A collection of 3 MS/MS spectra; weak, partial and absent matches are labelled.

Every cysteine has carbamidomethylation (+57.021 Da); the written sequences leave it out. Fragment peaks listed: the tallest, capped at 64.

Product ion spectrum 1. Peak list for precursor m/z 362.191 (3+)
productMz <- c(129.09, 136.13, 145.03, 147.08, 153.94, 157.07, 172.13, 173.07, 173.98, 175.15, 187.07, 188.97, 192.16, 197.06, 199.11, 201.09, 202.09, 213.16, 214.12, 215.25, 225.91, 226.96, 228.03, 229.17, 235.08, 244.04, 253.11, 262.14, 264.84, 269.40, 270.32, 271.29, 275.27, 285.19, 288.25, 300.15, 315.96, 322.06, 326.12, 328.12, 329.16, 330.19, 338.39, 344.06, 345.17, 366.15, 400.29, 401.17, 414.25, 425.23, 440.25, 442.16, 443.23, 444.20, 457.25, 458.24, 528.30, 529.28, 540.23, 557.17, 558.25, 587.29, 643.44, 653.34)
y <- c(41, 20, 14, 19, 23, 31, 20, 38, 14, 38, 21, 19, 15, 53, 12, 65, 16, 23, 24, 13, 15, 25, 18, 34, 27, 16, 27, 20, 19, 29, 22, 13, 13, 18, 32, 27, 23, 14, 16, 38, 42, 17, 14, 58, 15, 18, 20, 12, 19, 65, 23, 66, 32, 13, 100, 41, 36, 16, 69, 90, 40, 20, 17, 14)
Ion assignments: 175.15 = y1; 288.25 = y2; 442.16 = y4; 344.06 = b3; 322.06 = b8²⁺; 157.07 = y1-H2O; 326.12 = b3-H2O
Top hit: (+42.01)-MLGGAGGGPGLR 98%
Protein: Isoform 4 of Latent-transforming growth factor beta-binding protein 4 (LTBP4, Q8N2S1-4)
Residues: 1-12
Organism: Homo sapiens
Observed mass: 1083.551 Da
Residues whose order the peaks leave open: M1-G3, G4-G8, P9-G10

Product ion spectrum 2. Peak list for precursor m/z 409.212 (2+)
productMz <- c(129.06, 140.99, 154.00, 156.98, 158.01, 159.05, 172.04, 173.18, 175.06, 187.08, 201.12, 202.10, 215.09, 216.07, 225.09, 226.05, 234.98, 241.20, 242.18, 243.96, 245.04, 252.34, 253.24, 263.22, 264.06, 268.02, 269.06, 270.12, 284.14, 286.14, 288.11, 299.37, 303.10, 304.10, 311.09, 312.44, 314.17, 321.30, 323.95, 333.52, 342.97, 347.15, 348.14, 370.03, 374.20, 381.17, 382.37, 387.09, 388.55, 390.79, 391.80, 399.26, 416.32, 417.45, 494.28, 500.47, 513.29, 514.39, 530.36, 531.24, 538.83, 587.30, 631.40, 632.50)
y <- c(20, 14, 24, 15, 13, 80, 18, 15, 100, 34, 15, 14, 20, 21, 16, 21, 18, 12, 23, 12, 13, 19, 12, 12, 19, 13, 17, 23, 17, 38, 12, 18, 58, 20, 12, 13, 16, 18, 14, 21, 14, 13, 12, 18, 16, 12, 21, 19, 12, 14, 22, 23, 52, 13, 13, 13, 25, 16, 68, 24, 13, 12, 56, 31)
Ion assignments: 175.06 = y1; 303.10 = y2; 416.32 = y3; 530.36 = y4; 631.40 = y5; 187.08 = b2; 288.11 = b3; 286.14 = y2-NH3; 399.26 = y3-NH3; 513.29 = y4-NH3; 270.12 = b3-H2O; 159.05 = a2; 417.45 = y3 isotope; 531.24 = y4 isotope
Top hit: DATNIQR 75%
Observed mass: 816.409 Da

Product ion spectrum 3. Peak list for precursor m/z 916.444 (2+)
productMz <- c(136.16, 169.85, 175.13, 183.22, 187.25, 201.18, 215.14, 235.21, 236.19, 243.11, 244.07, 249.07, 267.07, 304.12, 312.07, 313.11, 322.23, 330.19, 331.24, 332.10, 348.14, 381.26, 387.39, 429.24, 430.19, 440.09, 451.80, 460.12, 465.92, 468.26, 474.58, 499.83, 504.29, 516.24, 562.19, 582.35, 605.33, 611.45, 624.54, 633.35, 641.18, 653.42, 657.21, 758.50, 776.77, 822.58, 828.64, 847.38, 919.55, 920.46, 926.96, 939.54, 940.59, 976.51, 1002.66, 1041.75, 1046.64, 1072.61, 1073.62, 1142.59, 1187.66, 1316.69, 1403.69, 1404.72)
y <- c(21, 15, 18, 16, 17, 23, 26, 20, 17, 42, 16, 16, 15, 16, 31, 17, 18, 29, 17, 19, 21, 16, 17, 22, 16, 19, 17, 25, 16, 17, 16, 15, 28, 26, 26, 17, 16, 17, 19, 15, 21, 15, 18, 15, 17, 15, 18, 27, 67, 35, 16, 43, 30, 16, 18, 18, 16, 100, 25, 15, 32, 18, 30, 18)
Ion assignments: 504.29 = y4; 633.35 = y5; 1072.61 = y9; 1187.66 = y10; 1316.69 = y11; 1403.69 = y12; 243.11 = b2; 330.19 = b3; 429.24 = b4; 516.24 = b5; 312.07 = b3-H2O; 215.14 = a2; 1073.62 = y9 isotope; 1404.72 = y12 isotope
Top hit: LESVSEDPTQLEEVEK 95%
Protein: N-terminal kinase-like protein (SCYL1, Q96KG9)
Residues: 537-552
Organism: Homo sapiens
Observed mass: 1830.873 Da
Residues whose order the peaks leave open: L1-E2, P8-L11, E13-K16

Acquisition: The sample was sourced from Homo sapiens. Conditions of this sample: material: red blood cells; treatment: immunoprecipitation with anti-Era plasma. Proteins were subjected to digestion with trypsin. Run on Orbitrap Fusion, fragmented with HCD. Fragments were measured at unit resolution, so match them within 0.5 m/z.